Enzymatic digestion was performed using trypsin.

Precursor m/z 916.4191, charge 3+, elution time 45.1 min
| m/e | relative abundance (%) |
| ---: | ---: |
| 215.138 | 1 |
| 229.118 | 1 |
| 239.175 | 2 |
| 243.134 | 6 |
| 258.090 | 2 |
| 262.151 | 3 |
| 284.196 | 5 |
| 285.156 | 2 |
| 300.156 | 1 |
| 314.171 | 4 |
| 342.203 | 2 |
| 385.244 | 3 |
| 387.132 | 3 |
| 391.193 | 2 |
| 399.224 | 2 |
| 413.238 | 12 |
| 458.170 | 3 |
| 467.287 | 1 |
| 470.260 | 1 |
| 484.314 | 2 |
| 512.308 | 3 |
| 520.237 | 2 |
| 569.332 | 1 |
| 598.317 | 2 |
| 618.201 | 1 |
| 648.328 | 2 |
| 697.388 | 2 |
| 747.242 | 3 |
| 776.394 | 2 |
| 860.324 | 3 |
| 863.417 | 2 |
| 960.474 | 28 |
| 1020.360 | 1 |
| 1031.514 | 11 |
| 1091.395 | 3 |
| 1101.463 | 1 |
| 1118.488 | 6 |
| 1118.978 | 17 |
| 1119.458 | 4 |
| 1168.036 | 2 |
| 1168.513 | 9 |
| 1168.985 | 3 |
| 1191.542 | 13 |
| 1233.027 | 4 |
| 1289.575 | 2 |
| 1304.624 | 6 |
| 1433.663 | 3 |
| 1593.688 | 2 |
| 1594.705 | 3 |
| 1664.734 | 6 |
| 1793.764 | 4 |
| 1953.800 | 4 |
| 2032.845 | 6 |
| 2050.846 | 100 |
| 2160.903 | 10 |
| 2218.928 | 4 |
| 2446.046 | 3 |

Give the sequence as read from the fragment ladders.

A neutral mass of 2746.235 Da follows from the precursor at m/z 916.4191 with charge 3+.

y ladder, read from the C-terminal end, beginning with water plus a proton (19.018):
y2 262.151: +243.133 = a mass that would fit D + K, or R + S
y3 391.193: +129.042 = E
y4 520.237: +129.044 = E
y5 648.328: +128.091 = K
y? 776.394: +128.066 = a mass that would fit Q, or A + G
y? 863.417: +87.023 = S
y? 960.474: +97.057 = P
y? 1031.514: +71.040 = A
y? 1191.542: +160.028 = C(+57.02)
y? 1304.624: +113.082 = L/I
y? 1433.663: +129.039 = E
y? 1593.688: +160.025 = C(+57.02)
y? 1664.734: +71.046 = A
y? 1793.764: +129.030 = E
y? 1953.800: +160.036 = C(+57.02)
y? 2050.846: +97.046 = P
Delta (MH+ - last y): 696.40 = a gap that this step does not resolve

b ladder, read from the N-terminal end, beginning with a proton (1.007):
b? 284.196: +283.189 = a gap that this step does not resolve
b? 413.238: +129.042 = E
b? 512.308: +99.070 = V
b? 569.332: +57.024 = G
b? 697.388: +128.056 = Q

Together the steps give <gap 283.189>EVGQPC[Carbamidomethyl]EAC[Carbamidomethyl]ELC[Carbamidomethyl]APS<gap 128.066>KEE<gap 243.133>, with each open stretch written as its mass. L = Leu or Ile.

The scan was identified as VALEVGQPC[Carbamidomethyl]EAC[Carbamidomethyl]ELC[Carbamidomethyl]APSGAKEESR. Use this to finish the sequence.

VAL weighs 283.190, for the gap of 283.189.
GA weighs 128.059, for the gap of 128.066.
SR weighs 243.133, for the gap of 243.133.
The peptide's calculated mass is 2746.236 Da.

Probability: 99%
Fragment assignments: 215.14 (int(LE-28)), 229.12 (int(EV)), 243.13 (int(LE)), 258.09 (int(PC[Carbamidomethyl])), 262.15 (y2), 284.20 (b3), 285.16 (int(VGQ)), 314.17 (int(ALE)), 342.20 (int(LEV)), 385.24 (a4), 387.13 (int(PC[Carbamidomethyl]E)), 391.19 (y3), 399.22 (int(LEVG)), 413.24 (b4), 458.17 (int(PC[Carbamidomethyl]EA)), 484.31 (a5), 512.31 (b5), 520.24 (y4), 569.33 (b6), 618.20 (int(PC[Carbamidomethyl]EAC[Carbamidomethyl])), 648.33 (y5), 697.39 (b7), 747.24 (int(PC[Carbamidomethyl]EAC[Carbamidomethyl]E)), 776.39 (y7), 863.42 (y8), 960.47 (y9), 1031.51 (y10), 1118.49 (y20^2), 1191.54 (y11), 1304.62 (y12), 1433.66 (y13), 1593.69 (y14), 1664.73 (y15), 1793.76 (y16), 1953.80 (y17), 2032.85 (y18-18), 2050.85 (y18), 2160.90 (y19-18), 2218.93 (y20-17), 2446.05 (y22-18)